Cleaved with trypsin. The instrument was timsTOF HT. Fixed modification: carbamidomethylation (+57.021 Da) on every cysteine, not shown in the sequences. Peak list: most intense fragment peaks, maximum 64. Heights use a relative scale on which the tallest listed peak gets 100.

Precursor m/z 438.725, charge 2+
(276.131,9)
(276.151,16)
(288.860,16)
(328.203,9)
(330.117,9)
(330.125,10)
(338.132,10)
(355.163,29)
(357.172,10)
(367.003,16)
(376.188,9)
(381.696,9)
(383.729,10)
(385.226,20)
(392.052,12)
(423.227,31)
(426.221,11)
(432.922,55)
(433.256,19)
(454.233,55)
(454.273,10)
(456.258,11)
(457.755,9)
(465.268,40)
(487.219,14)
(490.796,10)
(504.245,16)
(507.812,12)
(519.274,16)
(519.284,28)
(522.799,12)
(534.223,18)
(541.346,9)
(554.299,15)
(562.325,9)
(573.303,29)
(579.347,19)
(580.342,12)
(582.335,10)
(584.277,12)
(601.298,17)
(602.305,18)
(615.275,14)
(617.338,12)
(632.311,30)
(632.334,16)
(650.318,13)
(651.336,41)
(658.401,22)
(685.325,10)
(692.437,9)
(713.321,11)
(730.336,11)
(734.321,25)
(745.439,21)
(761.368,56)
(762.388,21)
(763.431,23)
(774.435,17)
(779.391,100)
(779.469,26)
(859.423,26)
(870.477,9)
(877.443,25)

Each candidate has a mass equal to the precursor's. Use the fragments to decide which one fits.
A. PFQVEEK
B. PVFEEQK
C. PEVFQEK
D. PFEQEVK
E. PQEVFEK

Result: E, PQEVFEK. Per candidate, the matched b and y ions number 5 for A, 2 for B, 4 for C, 3 for D and 8 for E.

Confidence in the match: high, 98%
Peak identities:
y2 276.15
b3-NH3 338.13
b3 355.16
int EVF 376.19
y3 423.23
b4 454.23
int QEVF 504.25
a5 573.30
b5-NH3 584.28
b5 601.30
y5 651.34
b6-NH3 713.32
b6 730.34
y6 779.39